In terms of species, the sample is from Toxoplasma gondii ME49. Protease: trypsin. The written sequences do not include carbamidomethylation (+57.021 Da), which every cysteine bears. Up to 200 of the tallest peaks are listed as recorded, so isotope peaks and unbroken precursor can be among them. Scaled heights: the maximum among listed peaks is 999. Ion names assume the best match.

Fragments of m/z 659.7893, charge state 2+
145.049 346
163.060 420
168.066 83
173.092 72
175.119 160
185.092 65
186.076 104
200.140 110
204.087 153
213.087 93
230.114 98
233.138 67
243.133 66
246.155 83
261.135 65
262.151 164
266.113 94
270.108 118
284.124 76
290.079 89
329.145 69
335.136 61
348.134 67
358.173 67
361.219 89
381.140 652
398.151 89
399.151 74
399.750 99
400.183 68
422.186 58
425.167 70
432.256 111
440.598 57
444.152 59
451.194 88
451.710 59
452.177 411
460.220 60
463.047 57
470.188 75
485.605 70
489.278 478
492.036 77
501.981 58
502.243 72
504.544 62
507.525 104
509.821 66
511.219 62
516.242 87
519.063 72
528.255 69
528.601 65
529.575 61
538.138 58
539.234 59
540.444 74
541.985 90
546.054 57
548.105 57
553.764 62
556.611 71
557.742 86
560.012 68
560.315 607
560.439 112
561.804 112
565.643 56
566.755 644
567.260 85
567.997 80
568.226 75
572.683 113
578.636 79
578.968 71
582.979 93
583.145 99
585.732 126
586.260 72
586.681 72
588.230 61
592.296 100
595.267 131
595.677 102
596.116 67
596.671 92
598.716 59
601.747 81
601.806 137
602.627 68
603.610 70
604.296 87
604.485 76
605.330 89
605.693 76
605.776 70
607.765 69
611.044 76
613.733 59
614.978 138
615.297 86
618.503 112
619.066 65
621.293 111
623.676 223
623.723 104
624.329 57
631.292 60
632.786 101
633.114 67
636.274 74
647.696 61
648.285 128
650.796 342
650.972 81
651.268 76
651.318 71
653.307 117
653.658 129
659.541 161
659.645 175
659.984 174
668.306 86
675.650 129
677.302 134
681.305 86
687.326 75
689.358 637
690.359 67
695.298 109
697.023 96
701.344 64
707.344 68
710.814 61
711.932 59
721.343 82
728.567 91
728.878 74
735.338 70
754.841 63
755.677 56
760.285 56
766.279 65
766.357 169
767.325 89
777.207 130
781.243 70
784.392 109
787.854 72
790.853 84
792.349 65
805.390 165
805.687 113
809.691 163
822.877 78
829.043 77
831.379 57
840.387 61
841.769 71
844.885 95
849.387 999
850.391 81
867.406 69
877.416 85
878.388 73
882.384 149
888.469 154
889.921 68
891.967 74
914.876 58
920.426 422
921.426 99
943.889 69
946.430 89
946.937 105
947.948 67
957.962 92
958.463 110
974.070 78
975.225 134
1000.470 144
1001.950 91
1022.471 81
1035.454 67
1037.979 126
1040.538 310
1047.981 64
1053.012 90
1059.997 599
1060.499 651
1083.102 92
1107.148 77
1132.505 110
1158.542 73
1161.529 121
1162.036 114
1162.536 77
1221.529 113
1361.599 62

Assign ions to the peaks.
{"175.119": "y1", "262.151": "y2", "361.219": "y3", "432.256": "y4", "489.278": "y5", "560.315": "y6", "689.358": "y7", "849.387": "y8", "920.426": "y9", "1035.454": "y10", "1132.505": "y11", "566.755": "y11++", "595.267": "y12++", "284.124": "b3", "470.188": "b5", "831.379": "y8-H2O", "451.710": "y9-H2O++", "586.260": "y12-H2O++", "266.113": "b3-H2O", "381.140": "b4-H2O", "452.177": "b5-H2O", "270.108": "internal-GPD", "329.145": "internal-EAGA", "444.152": "internal-PDAC", "567.260": "y11++ isotope", "690.359": "y7 isotope", "850.391": "y8 isotope", "921.426": "y9 isotope"}

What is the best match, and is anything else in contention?
  EGPDACEAGAVSR (high)

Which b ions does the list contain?
b3 and b5.

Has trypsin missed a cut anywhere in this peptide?
Missed sites: 0.